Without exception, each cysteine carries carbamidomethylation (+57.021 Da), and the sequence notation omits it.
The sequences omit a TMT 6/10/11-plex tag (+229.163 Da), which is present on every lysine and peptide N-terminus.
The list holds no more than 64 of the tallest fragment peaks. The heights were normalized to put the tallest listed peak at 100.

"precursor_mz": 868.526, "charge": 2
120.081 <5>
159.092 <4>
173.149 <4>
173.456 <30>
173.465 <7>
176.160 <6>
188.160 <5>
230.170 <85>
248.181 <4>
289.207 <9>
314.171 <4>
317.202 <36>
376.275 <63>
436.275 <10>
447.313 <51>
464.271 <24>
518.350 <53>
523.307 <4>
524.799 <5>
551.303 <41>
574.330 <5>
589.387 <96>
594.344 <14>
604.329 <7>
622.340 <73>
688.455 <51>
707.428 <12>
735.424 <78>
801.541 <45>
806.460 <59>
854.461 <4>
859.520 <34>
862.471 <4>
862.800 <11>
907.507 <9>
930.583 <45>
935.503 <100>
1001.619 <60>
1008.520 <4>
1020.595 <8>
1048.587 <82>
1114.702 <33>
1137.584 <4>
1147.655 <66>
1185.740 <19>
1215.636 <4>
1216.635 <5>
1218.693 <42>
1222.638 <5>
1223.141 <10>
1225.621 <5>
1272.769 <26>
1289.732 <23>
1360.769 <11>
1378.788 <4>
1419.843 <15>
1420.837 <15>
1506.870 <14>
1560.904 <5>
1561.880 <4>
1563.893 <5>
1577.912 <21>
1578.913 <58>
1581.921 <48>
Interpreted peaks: y1 +K = 376.275, y2 +A = 447.313, y3 +A = 518.350, y4 +A = 589.387, y5 +V = 688.455, y6 +L = 801.541, y7 +E = 930.583, y8 +A = 1001.619, y9 +L = 1114.702, y10 +A = 1185.740, y11 +S = 1272.769, y12 +F = 1419.843, b1 +S = 317.202, b2 +F = 464.271, b3 +S = 551.303, b4 +A = 622.340, b5 +L = 735.424, b6 +A = 806.460, b7 +E = 935.503, b8 +L = 1048.587, b9 +V = 1147.655, b10 +A = 1218.693, b11 +A = 1289.732, b12 +A = 1360.769, b4-H2O = 604.329, a1 = 289.207, a2 = 436.275, a3 = 523.307, a4 = 594.344, a5 = 707.428, a7 = 907.507, a8 = 1020.595, precursor-H2O++ = 859.520, internal-LAE = 314.171, immonium F = 120.081, intact tag = 230.170, y12 M+1 = 1420.837
Candidate: SFSALAELVAAAK
Assignment confidence: high, 99%
Modified residues: only the fixed ones | Formula: C74[13C]8H136N16[15N]2O22 | Calculated monoisotopic mass: 1735.0286 Da | Matched intensity: 83% | Backbone bonds with an ion: 12 of 12 | Protein match: Conserved oligomeric Golgi complex subunit 2 (COG2, Q14746) | Position in protein: 718-730 | Protein's organism: Homo sapiens

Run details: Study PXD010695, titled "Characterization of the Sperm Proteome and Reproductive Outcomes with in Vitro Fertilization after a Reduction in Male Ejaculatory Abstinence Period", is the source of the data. Biological source: Homo sapiens. The digestion used trypsin. Acquired on Orbitrap Fusion with HCD.